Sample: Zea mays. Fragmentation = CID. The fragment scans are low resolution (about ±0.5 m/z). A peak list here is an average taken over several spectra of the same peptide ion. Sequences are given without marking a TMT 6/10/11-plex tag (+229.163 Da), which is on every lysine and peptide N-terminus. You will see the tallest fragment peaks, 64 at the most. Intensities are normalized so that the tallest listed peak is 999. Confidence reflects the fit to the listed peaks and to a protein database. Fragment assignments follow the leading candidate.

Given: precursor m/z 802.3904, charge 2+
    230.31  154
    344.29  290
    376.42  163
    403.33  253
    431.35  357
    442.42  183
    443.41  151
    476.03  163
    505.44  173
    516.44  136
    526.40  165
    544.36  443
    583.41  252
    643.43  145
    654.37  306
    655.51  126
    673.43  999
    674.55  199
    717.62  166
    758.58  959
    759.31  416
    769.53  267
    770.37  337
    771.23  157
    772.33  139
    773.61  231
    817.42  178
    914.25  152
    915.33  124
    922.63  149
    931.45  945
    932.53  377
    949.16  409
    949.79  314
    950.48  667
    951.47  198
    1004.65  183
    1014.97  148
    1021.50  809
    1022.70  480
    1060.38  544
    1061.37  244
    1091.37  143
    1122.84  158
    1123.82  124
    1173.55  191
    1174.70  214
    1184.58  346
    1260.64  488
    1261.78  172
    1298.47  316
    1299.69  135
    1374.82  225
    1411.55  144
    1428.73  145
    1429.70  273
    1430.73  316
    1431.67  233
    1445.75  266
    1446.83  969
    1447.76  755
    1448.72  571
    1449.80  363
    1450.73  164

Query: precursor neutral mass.
Applying (m/z − 1.00728) × 2 yields 1602.766 Da.

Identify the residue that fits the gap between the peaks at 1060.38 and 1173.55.
The spacing of 113.17 matches leucine or isoleucine (L/I), whose residue mass is 113.08.

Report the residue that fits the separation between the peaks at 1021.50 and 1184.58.
A difference of 163.08 is observed; it matches tyrosine (Y), residue mass 163.06.

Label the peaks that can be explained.
b1 344.29; a2 403.33; b2 431.35; a3 516.44; b3-H2O 526.40; b3 544.36; y4 583.41; y5 654.37; y5 iso1 655.51; b4 673.43; b4 iso1 674.55; b5-H2O 769.53; y6 817.42; y7 931.45; y7 iso1 932.53; b6 950.48; b6 iso1 951.47; b7 1021.50; b7 iso1 1022.70; y8 1060.38; y8 iso1 1061.37; y9 1173.55; b8 1184.58; y10 1260.64; y10 iso1 1261.78; b10 1429.70

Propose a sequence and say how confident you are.
NSLENYAYNMR
Confidence: confident, 99%

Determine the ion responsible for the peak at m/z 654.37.
That peak, m/z 654.37, is y5: the last 5 residues (AYNMR), charge 1+.

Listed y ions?
y4, y5, y6, y7, y8, y9 and y10.

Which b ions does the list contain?
b1, b2, b3, b4, b6, b7, b8 and b10.